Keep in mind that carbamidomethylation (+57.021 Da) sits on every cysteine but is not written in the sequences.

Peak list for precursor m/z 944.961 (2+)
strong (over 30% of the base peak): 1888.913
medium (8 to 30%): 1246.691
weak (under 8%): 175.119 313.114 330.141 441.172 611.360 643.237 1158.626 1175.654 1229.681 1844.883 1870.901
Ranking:
1) (-17.03)-QSNQSDAPSYTVTPVRR (very likely, 90%)
Molecular formula: C79H125N25O29
Intensity explained: 93%
Measured neutral mass: 1887.907 Da
Ions assigned:
mz,ion
175.119,y(1)
313.114,b(3)
330.141,internal SNQ
441.172,b(4)
611.360,y(5)-NH3
643.237,b(6)
1158.626,y(10)-NH3
1175.654,y(10)
1246.691,y(11)
1888.913,prec

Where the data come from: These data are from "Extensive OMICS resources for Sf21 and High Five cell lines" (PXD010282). Species listed for the study: Spodoptera frugiperda and Trichoplusia ni. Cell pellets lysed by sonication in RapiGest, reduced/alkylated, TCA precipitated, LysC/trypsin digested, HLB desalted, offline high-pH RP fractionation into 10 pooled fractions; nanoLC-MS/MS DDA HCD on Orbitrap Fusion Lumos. Conditions of this sample: strain: High Five; material: cells; extract: tryptic peptides, high pH reversed-phase prefractionated; method: MaxQuant Andromeda peak list, HCD FTMS. Protease: trypsin. Processing: isotope clusters collapsed and converted to charge 1; other peaks left as measured.